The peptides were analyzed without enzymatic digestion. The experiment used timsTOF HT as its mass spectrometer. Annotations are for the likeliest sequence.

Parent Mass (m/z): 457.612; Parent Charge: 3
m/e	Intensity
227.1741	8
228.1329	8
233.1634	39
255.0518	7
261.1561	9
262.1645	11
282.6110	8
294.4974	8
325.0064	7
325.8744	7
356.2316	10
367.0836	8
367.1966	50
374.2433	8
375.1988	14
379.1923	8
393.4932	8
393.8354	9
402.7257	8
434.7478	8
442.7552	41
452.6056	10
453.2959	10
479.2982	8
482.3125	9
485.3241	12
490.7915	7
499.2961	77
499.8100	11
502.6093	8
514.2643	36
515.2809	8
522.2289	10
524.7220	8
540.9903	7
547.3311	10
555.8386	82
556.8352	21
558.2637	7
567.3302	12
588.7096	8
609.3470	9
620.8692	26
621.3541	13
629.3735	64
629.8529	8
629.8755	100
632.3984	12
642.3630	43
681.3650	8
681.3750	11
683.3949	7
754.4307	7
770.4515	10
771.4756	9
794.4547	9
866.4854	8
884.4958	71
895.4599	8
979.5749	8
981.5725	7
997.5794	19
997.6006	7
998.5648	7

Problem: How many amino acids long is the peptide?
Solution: A total of 11 residues.

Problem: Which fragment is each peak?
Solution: 227.1741 is int(LL), 228.1329 is int(LN), 233.1634 is a2, 261.1561 is b2, 356.2316 is b3-H2O, 367.1966 is y3, 374.2433 is b3, 442.7552 is y7 2+, 490.7915 is y8-NH3 2+, 499.2961 is y8 2+, 514.2643 is y4, 547.3311 is y9-NH3 2+, 555.8386 is y9 2+, 567.3302 is int(KKFY), 620.8692 is y10-NH3 2+, 629.3735 is y10 2+, 642.3630 is y5, 770.4515 is y6, 884.4958 is y7, 997.5794 is y8

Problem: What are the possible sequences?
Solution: IFLLNKKFYGK [almost certain]

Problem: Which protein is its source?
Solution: Ras GTPase-activating-like protein IQGAP1 (Iqgap1, Q9JKF1), residues 1647 to 1657.

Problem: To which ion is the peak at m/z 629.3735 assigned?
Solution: m/z 629.3735 is labelled y10 2+, which refers to the last 10 residues (FLLNKKFYGK), charge 2+.

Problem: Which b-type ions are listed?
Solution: b2 and b3.